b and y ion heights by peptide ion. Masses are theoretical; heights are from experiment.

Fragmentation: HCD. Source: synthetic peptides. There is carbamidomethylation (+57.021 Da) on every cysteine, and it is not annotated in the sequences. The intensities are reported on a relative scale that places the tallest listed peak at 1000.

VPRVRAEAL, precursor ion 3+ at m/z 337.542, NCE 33
1) 132.102 : 150 <y1>
2) 203.139 : 20 <y2>
3) 304.703 : 140 <b5++>
4) 340.222 : 70 <b6++>
5) 353.230 : 20 <b3>
6) 404.743 : 1000 <b7++>
7) 407.748 : 10 <y7++>
8) 440.262 : 60 <b8++>
9) 456.275 : 290 <y8++>
10) 658.388 : 20 <y6>
11) 808.479 : 30 <b7>

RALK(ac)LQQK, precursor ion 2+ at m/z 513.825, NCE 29
1) 147.113 : 430 <y1>
2) 256.171 : 250 <b4++>
3) 275.171 : 250 <y2>
4) 312.713 : 140 <b5++>
5) 341.230 : 110 <b3>
6) 376.742 : 180 <b6++>
7) 403.230 : 70 <y3>
8) 440.772 : 110 <b7++>
9) 511.335 : 600 <b4>
10) 516.314 : 100 <y4>
11) 624.419 : 710 <b5>
12) 686.420 : 50 <y5>
13) 752.478 : 1000 <b6>
14) 799.504 : 20 <y6>
15) 870.541 : 20 <y7>
16) 880.536 : 500 <b7>

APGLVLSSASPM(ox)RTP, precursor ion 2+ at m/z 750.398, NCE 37
1) 116.071 : 35 <y1>
2) 169.097 : 291 <b2>
3) 217.118 : 23 <y2>
4) 226.119 : 1000 <b3>
5) 339.203 : 709 <b4>
6) 373.219 : 81 <y3>
7) 438.271 : 419 <b5>
8) 520.255 : 23 <y4>
9) 551.355 : 81 <b6>
10) 617.308 : 198 <y5>
11) 642.342 : 12 <b13++>
12) 704.340 : 163 <y6>
13) 714.879 : 23 <y14++>
14) 775.377 : 128 <y7>
15) 862.409 : 186 <y8>
16) 883.488 : 23 <b10>
17) 949.441 : 442 <y9>
18) 1062.525 : 407 <y10>
19) 1161.593 : 209 <y11>
20) 1274.677 : 23 <y12>
21) 1331.699 : 70 <y13>

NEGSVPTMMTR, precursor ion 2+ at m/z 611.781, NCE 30
1) 175.119 : 70 <y1>
2) 244.093 : 230 <b2>
3) 276.167 : 20 <y2>
4) 301.114 : 60 <b3>
5) 368.678 : 60 <y6++>
6) 388.146 : 80 <b4>
7) 407.207 : 20 <y3>
8) 538.248 : 20 <y4>
9) 639.295 : 30 <y5>
10) 736.348 : 1000 <y6>
11) 835.416 : 130 <y7>
12) 922.448 : 100 <y8>
13) 979.470 : 430 <y9>

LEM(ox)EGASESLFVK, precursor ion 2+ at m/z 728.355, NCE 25
1) 147.113 : 140 <y1>
2) 243.134 : 290 <b2>
3) 246.181 : 130 <y2>
4) 390.169 : 270 <b3>
5) 393.250 : 170 <y3>
6) 506.334 : 60 <y4>
7) 519.212 : 210 <b4>
8) 576.233 : 60 <b5>
9) 593.366 : 140 <y5>
10) 607.292 : 1000 <y11++>
11) 647.271 : 140 <b6>
12) 671.813 : 150 <y12++>
13) 722.408 : 120 <y6>
14) 734.303 : 40 <b7>
15) 809.440 : 500 <y7>
16) 880.477 : 190 <y8>
17) 937.499 : 760 <y9>
18) 1063.461 : 20 <b10>
19) 1066.542 : 480 <y10>
20) 1210.530 : 20 <b11>
21) 1213.577 : 300 <y11>
22) 1309.598 : 50 <b12>

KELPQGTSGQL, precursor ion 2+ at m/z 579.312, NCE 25
1) 132.102 : 160 <y1>
2) 258.145 : 30 <b2>
3) 260.160 : 70 <y2>
4) 317.182 : 70 <y3>
5) 371.229 : 1000 <b3>
6) 404.214 : 150 <y4>
7) 449.735 : 40 <b9++>
8) 468.282 : 50 <b4>
9) 505.262 : 100 <y5>
10) 513.764 : 340 <b10++>
11) 562.283 : 220 <y6>
12) 596.340 : 350 <b5>
13) 653.362 : 60 <b6>
14) 690.342 : 40 <y7>
15) 754.409 : 380 <b7>
16) 787.394 : 890 <y8>
17) 841.441 : 210 <b8>
18) 898.463 : 190 <b9>
19) 900.479 : 60 <y9>
20) 1026.521 : 460 <b10>

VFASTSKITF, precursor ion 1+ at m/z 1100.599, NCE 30
1) 247.144 : 290 <b2>
2) 318.181 : 320 <b3>
3) 405.213 : 190 <b4>
4) 508.313 : 190 <y4>
5) 593.293 : 90 <b6>
6) 595.345 : 160 <y5>
7) 721.388 : 400 <b7>
8) 834.472 : 1000 <b8>
9) 935.520 : 210 <b9>

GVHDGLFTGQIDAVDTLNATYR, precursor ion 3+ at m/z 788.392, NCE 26
1) 175.119 : 40 <y1>
2) 294.156 : 20 <b3>
3) 338.182 : 80 <y2>
4) 409.183 : 20 <b4>
5) 414.206 : 60 <b8++>
6) 419.725 : 10 <y7++>
7) 439.230 : 110 <y3>
8) 442.717 : 50 <b9++>
9) 466.204 : 20 <b5>
10) 506.746 : 160 <b10++>
11) 510.267 : 120 <y4>
12) 526.772 : 20 <y9++>
13) 562.291 : 20 <y10++>
14) 563.288 : 70 <b11++>
15) 579.289 : 110 <b6>
16) 620.801 : 190 <b12++>
17) 624.310 : 450 <y5>
18) 656.320 : 220 <b13++>
19) 676.346 : 20 <y12++>
20) 705.854 : 50 <b14++>
21) 726.357 : 190 <b7>
22) 737.394 : 240 <y6>
23) 763.368 : 30 <b15++>
24) 813.892 : 40 <b16++>
25) 827.405 : 130 <b8>
26) 838.442 : 340 <y7>
27) 884.426 : 80 <b9>
28) 953.469 : 1000 <y8>
29) 962.974 : 20 <b19++>
30) 1012.485 : 430 <b10>
31) 1013.497 : 240 <b20++>
32) 1035.510 : 40 <y19++>
33) 1052.537 : 330 <y9>
34) 1123.574 : 180 <y10>
35) 1125.569 : 140 <b11>
36) 1238.601 : 360 <y11>
37) 1240.596 : 130 <b12>
38) 1311.633 : 140 <b13>
39) 1351.685 : 50 <y12>
40) 1410.701 : 40 <b14>

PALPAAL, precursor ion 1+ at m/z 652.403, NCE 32
1) 132.102 : 20 <y1>
2) 169.097 : 690 <b2>
3) 203.139 : 90 <y2>
4) 274.176 : 60 <y3>
5) 282.181 : 270 <b3>
6) 371.229 : 1000 <y4>
7) 379.234 : 80 <b4>
8) 450.271 : 90 <b5>
9) 484.313 : 120 <y5>
10) 521.308 : 160 <b6>